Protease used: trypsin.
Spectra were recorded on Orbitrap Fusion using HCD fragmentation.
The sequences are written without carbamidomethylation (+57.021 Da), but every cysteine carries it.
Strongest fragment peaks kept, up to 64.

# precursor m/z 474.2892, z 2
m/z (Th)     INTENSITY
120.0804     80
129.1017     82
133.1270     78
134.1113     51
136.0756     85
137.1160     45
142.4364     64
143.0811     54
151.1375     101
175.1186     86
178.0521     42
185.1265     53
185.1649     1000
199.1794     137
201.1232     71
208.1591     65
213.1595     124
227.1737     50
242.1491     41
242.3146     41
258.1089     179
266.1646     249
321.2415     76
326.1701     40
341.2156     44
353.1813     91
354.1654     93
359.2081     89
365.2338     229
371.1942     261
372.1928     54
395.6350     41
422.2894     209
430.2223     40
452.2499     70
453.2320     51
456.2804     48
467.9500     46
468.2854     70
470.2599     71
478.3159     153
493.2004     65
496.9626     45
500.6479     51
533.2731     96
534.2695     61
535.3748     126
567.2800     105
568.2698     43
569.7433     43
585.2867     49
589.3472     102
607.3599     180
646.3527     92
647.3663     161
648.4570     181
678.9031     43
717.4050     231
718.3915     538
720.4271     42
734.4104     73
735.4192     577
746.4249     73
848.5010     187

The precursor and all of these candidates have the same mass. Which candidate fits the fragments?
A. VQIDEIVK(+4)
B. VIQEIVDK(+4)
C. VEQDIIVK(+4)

B
Totals of matched b and y ions: 5 for A, 10 for B and 3 for C.

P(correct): 0.99
Identified fragments:
ion	m/z
a2	185.1649
y6	735.4192
y6-17	718.3915
internal IQE	371.1942
y2	266.1646
y6-18	717.4050
y3	365.2338
y7	848.5010
y5	607.3599
internal QE	258.1089
y4	478.3159
b2	213.1595
y5-18	589.3472
y1	151.1375
internal IQE-18	353.1813
y6-18^2	359.2081
y1-18	133.1270
b4	470.2599
b4-18	452.2499
y1-17	134.1113
b4-17	453.2320
b3	341.2156
internal IQ	242.1491